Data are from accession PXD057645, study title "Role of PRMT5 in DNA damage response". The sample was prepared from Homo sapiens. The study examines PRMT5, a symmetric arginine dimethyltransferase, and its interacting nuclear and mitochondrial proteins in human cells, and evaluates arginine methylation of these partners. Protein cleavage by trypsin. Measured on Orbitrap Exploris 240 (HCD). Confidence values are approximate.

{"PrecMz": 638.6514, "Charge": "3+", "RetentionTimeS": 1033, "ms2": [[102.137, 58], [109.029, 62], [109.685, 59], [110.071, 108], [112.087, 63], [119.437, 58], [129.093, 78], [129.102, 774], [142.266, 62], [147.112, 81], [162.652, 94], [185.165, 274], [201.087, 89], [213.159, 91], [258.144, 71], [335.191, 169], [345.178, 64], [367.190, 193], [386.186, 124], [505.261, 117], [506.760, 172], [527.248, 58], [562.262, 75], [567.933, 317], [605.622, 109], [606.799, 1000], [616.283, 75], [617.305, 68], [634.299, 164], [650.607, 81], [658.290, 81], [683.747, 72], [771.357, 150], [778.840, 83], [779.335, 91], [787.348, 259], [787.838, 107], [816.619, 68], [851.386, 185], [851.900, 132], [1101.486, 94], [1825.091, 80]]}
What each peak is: 129.102 = y1-H2O | 567.933 = y15+++ | 185.165 = a2 | 787.348 = y14++ | 851.386 = y15++ | 634.299 = y5 | 771.357 = y6 | 386.186 = y6++ | 505.261 = y4 | 605.622 = y16+++ | 110.071 = imm. H | 1101.486 = y9 | 779.335 = y14-NH3++ isotope | 213.159 = b2 | 778.840 = y14-NH3++ | 147.112 = y1 | 616.283 = y5-H2O | 258.144 = y2-H2O
Assignment: VLKGNTAEGC(pam)VHETQEK (prob. 40%)
Neutral mass: 1912.932 Da